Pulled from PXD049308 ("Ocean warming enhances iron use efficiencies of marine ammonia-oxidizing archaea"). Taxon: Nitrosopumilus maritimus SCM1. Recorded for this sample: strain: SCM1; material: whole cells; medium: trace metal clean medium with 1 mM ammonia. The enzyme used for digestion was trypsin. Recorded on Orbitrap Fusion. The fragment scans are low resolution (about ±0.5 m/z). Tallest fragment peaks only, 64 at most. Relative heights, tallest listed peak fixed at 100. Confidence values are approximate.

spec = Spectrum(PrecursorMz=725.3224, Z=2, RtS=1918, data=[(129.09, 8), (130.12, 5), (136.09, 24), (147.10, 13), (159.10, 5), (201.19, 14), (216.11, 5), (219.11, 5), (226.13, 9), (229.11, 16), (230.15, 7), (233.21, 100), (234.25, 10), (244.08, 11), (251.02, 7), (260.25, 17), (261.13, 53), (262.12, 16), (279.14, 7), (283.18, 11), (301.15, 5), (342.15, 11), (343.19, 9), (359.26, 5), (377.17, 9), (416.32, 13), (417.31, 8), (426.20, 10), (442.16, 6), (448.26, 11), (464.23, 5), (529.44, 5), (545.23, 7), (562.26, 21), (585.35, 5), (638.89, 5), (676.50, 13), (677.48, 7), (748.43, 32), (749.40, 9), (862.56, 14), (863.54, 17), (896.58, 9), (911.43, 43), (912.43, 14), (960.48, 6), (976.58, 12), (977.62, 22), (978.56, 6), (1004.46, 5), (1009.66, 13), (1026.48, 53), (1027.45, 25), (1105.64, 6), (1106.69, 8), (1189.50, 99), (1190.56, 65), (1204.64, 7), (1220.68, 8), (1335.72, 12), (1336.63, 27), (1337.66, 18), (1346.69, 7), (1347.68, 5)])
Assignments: 147.10: y1 +K, 262.12: y2 +D, 377.17: y3 +D, 448.26: y4 +A, 562.26: y5 +N, 748.43: y6 +W, 911.43: y7 +Y, 1026.48: y8 +D, 1189.50: y9 +Y, 1336.63: y10 +F, 261.13: b2 +IF, 129.09: y1-H2O, 359.26: y3-H2O, 545.23: y5-NH3, 233.21: a2, 244.08: y2-H2O or b2-NH3, 136.09: imm. Y, 159.10: imm. W, 749.40: y6 iso1, 912.43: y7 iso1, 1027.45: y8 iso1, 1190.56: y9 iso1, 1337.66: y10 iso1
Assignment: IFYDYWNADDK, probability 0.99
Mods: none
Theoretical neutral mass: 1448.6248 Da
Precursor error: +3.7 ppm
Intensity explained: 65%
Organism: Nitrosopumilus maritimus
Precursor neutral mass: 1448.630 Da
Residues whose order the peaks leave open: none